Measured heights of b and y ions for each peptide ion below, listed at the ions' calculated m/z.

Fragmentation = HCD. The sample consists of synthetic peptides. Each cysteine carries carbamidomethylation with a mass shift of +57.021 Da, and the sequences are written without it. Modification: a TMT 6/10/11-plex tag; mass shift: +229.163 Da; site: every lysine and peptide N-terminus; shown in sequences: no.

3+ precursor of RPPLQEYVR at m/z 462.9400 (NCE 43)
1. mz = 175.119 rel = 100 assignment = y(1)
2. mz = 193.639 rel = 7 assignment = b(1)++
3. mz = 242.166 rel = 4 assignment = b(2)++
4. mz = 274.187 rel = 13 assignment = y(2)
5. mz = 290.692 rel = 6 assignment = b(3)++
6. mz = 347.234 rel = 13 assignment = b(4)++
7. mz = 386.271 rel = 10 assignment = b(1)
8. mz = 411.263 rel = 47 assignment = b(5)++
9. mz = 437.251 rel = 34 assignment = y(3)
10. mz = 452.748 rel = 4 assignment = y(7)++
11. mz = 475.785 rel = 77 assignment = b(6)++
12. mz = 501.274 rel = 11 assignment = y(8)++
13. mz = 557.316 rel = 16 assignment = b(7)++
14. mz = 566.293 rel = 27 assignment = y(4)
15. mz = 606.851 rel = 3 assignment = b(8)++
16. mz = 693.461 rel = 2 assignment = b(4)
17. mz = 694.352 rel = 27 assignment = y(5)
18. mz = 807.436 rel = 9 assignment = y(6)
19. mz = 821.519 rel = 2 assignment = b(5)
20. mz = 904.489 rel = 8 assignment = y(7)
21. mz = 950.562 rel = 7 assignment = b(6)
22. mz = 1001.541 rel = 15 assignment = y(8)
23. mz = 1113.625 rel = 1 assignment = b(7)

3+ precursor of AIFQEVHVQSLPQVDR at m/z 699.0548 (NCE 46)
1. mz = 175.119 rel = 64 assignment = y(1)
2. mz = 290.146 rel = 6 assignment = y(2)
3. mz = 301.207 rel = 59 assignment = b(1)
4. mz = 389.214 rel = 6 assignment = y(3)
5. mz = 414.291 rel = 89 assignment = b(2)
6. mz = 517.273 rel = 3 assignment = y(4)
7. mz = 527.798 rel = 12 assignment = b(7)++
8. mz = 561.360 rel = 70 assignment = b(3)
9. mz = 577.332 rel = 2 assignment = b(8)++
10. mz = 614.326 rel = 30 assignment = y(5)
11. mz = 689.418 rel = 68 assignment = b(4)
12. mz = 727.410 rel = 8 assignment = y(6)
13. mz = 814.442 rel = 15 assignment = y(7)
14. mz = 818.461 rel = 100 assignment = b(5)
15. mz = 917.529 rel = 27 assignment = b(6)
16. mz = 942.500 rel = 18 assignment = y(8)
17. mz = 1041.569 rel = 14 assignment = y(9)
18. mz = 1178.628 rel = 5 assignment = y(10)

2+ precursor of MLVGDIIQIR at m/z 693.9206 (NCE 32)
1. mz = 175.119 rel = 57 assignment = y(1)
2. mz = 361.211 rel = 71 assignment = b(1)
3. mz = 474.295 rel = 57 assignment = b(2)
4. mz = 573.363 rel = 43 assignment = b(3)
5. mz = 642.430 rel = 100 assignment = y(5)
6. mz = 745.412 rel = 86 assignment = b(5)
7. mz = 814.478 rel = 29 assignment = y(7)
8. mz = 858.496 rel = 29 assignment = b(6)
9. mz = 913.547 rel = 29 assignment = y(8)
10. mz = 971.580 rel = 14 assignment = b(7)
11. mz = 1026.631 rel = 29 assignment = y(9)
12. mz = 1099.638 rel = 14 assignment = b(8)

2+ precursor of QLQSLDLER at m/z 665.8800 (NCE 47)
1. mz = 175.119 rel = 100 assignment = y(1)
2. mz = 304.162 rel = 10 assignment = y(2)
3. mz = 358.229 rel = 74 assignment = b(1)
4. mz = 417.246 rel = 61 assignment = y(3)
5. mz = 471.313 rel = 30 assignment = b(2)
6. mz = 532.273 rel = 5 assignment = y(4)
7. mz = 599.371 rel = 20 assignment = b(3)
8. mz = 645.357 rel = 3 assignment = y(5)
9. mz = 686.403 rel = 14 assignment = b(4)
10. mz = 732.389 rel = 4 assignment = y(6)
11. mz = 799.488 rel = 2 assignment = b(5)
12. mz = 860.447 rel = 2 assignment = y(7)
13. mz = 914.514 rel = 14 assignment = b(6)
14. mz = 973.531 rel = 3 assignment = y(8)

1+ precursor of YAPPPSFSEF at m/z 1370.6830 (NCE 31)
1. mz = 382.161 rel = 2 assignment = y(3)
2. mz = 393.234 rel = 57 assignment = b(1)
3. mz = 464.271 rel = 100 assignment = b(2)
4. mz = 529.229 rel = 2 assignment = y(4)
5. mz = 561.323 rel = 29 assignment = b(3)
6. mz = 658.376 rel = 2 assignment = b(4)
7. mz = 713.314 rel = 16 assignment = y(6)
8. mz = 810.367 rel = 94 assignment = y(7)
9. mz = 842.461 rel = 3 assignment = b(6)
10. mz = 907.420 rel = 88 assignment = y(8)
11. mz = 978.457 rel = 4 assignment = y(9)
12. mz = 989.529 rel = 2 assignment = b(7)

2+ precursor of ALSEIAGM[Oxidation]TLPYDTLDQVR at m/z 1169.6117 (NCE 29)
1. mz = 175.119 rel = 31 assignment = y(1)
2. mz = 301.207 rel = 38 assignment = b(1)
3. mz = 402.246 rel = 77 assignment = y(3)
4. mz = 414.291 rel = 38 assignment = b(2)
5. mz = 501.323 rel = 23 assignment = b(3)
6. mz = 630.357 rel = 77 assignment = y(5)
7. mz = 731.405 rel = 85 assignment = y(6)
8. mz = 743.450 rel = 69 assignment = b(5)
9. mz = 814.487 rel = 69 assignment = b(6)
10. mz = 846.432 rel = 8 assignment = y(7)
11. mz = 871.509 rel = 23 assignment = b(7)
12. mz = 1018.544 rel = 15 assignment = b(8)
13. mz = 1106.548 rel = 100 assignment = y(9)
14. mz = 1119.592 rel = 23 assignment = b(9)
15. mz = 1219.632 rel = 31 assignment = y(10)
16. mz = 1232.676 rel = 46 assignment = b(10)
17. mz = 1320.679 rel = 23 assignment = y(11)
18. mz = 1524.736 rel = 23 assignment = y(13)
19. mz = 1595.773 rel = 15 assignment = y(14)
20. mz = 1607.819 rel = 15 assignment = b(13)
21. mz = 1708.857 rel = 8 assignment = y(15)

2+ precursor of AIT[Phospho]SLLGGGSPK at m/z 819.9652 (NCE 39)
1. mz = 301.207 rel = 73 assignment = b(1)
2. mz = 376.276 rel = 14 assignment = y(1)
3. mz = 414.291 rel = 37 assignment = b(2)
4. mz = 473.328 rel = 100 assignment = y(2)
5. mz = 560.361 rel = 11 assignment = y(3)
6. mz = 617.382 rel = 11 assignment = y(4)
7. mz = 674.403 rel = 18 assignment = y(5)
8. mz = 682.337 rel = 1 assignment = b(4)
9. mz = 731.425 rel = 49 assignment = y(6)
10. mz = 795.422 rel = 3 assignment = b(5)
11. mz = 844.509 rel = 28 assignment = y(7)
12. mz = 908.506 rel = 2 assignment = b(6)
13. mz = 957.593 rel = 8 assignment = y(8)
14. mz = 1044.625 rel = 14 assignment = y(9)